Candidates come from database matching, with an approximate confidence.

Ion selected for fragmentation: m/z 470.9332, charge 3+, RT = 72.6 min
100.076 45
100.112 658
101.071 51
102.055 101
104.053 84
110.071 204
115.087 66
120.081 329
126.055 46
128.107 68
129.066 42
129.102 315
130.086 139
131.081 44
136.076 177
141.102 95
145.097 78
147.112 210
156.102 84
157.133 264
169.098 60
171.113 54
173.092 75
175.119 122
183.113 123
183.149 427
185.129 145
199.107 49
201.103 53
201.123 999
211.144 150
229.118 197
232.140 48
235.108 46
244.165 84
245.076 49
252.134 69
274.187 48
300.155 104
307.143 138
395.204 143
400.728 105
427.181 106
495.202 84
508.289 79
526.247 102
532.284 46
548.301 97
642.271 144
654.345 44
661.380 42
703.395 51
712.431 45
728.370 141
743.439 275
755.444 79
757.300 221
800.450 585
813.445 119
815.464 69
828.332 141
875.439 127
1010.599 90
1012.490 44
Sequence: DIATPIPAEEVKK [very high, 99%]
PTMs: none
Theoretical neutral mass: 1409.7766 Da
Precursor mass error: +0.8 ppm
Intensity explained: 34%
Cleavages seen: 5 of 12
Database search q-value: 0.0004
From protein: Calcium-dependent secretion activator 2 (Cadps2, Q8BYR5)
Protein positions: 790-802
Organism: Mus musculus
Measured neutral mass: 1409.778 Da
Residues whose order the peaks leave open: D1-I2, T4-I6, A8-K12
Assignments: 102.055 is immonium E, 129.102 is y1-H2O, 130.086 is y1-NH3, 147.112 is y1, 201.123 is a2, 229.118 is b2, 300.155 is b3, 400.728 is y7^2, 427.181 is internal-PAEE, 526.247 is internal-PAEEV, 654.345 is internal-PAEEVK, 703.395 is y6, 800.450 is y7

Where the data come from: The biological material was derived from Mus musculus. Proteolytic enzyme: trypsin. Acquired on Q Exactive Plus with HCD.